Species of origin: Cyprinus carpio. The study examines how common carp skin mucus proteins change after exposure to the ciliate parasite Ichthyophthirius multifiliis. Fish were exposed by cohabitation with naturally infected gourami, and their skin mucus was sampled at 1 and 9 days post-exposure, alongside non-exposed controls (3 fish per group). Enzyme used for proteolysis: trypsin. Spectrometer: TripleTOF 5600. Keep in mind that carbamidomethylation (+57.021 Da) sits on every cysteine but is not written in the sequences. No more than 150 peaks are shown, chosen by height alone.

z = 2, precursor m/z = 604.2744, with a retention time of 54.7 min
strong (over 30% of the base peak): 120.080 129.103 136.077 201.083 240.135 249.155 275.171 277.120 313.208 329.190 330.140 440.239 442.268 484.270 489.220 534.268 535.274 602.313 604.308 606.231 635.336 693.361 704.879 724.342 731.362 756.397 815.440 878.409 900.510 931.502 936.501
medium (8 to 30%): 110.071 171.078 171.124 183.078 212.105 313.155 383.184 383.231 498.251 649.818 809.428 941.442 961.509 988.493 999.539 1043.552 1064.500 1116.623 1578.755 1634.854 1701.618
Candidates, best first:
- [Acetyl]-SAEFELCPGR	99%
Mods: acetylation on the N-terminus | Calculated mass: 1206.5339 Da | Mass error: +0.3 ppm | Share of listed intensity explained: 29% | Measured neutral mass: 1206.534 Da | Order not fixed by the main ion series: S1-A2, P8-R10
Ions assigned: 120.080 [imm F]; 183.078 [b_2-H2O]; 201.083 [b_2]; 329.190 [y_3]; 489.220 [y_4]; 602.313 [y_5]; 606.231 [b_5]; 731.362 [y_6]; 878.409 [y_7]